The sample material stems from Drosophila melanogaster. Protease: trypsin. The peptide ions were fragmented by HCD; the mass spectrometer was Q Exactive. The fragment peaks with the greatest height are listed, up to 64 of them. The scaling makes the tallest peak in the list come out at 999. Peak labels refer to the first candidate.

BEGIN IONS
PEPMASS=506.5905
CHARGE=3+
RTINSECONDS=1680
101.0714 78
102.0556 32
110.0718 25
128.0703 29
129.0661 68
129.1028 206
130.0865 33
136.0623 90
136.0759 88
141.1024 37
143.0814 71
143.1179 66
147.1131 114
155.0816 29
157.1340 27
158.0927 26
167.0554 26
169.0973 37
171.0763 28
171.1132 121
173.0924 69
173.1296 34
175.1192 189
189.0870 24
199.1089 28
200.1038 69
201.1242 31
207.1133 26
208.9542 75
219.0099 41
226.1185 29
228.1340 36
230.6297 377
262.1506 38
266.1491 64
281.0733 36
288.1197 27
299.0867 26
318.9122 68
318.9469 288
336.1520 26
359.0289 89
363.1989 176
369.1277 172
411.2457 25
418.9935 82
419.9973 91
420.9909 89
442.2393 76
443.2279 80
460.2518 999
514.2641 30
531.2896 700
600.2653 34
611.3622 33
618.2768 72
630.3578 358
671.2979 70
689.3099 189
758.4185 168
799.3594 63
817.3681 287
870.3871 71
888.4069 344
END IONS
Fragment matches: 175.1192: y1, 262.1506: y2, 363.1989: y3, 460.2518: y4, 230.6297: y4^2+, 531.2896: y5, 266.1491: y5^2+, 630.3578: y6, 758.4185: y8, 618.2768: b6, 689.3099: b7, 817.3681: b9, 888.4069: b10, 158.0927: y1-NH3, 442.2393: y4-H2O, 443.2279: y4-NH3, 514.2641: y5-NH3, 600.2653: b6-H2O, 671.2979: b7-H2O, 336.1520: b7-H2O^2+, 799.3594: b9-H2O, 101.0714: int. AG-CO, 129.0661: int. AG, 141.1024: int. AP-CO, 143.0814: int. AA, 143.1179: int. AV-CO, 155.0816: int. TA-H2O, 169.0973: int. AP, 171.0763: int. TS-H2O, 171.1132: int. AV, 173.0924: int. TA, 189.0870: int. TS, 199.1089: int. PT, 200.1038: int. AAG, 228.1340: int. GAV, 288.1197: int. TAN(deam)
Matches:
1. KTAN(deam)DSAAGAVAPTSR 95%
Modified residues: deamidation on N4 | Chemical formula: C61H104N20O25 | Mass error: +1.0 ppm | Share of listed intensity explained: 72% | Bond coverage: 10 of 15 | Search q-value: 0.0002 | Protein match: ENL/AF9-related, isoform B (ear, A0A0B4KG69) | Protein's organism: Drosophila melanogaster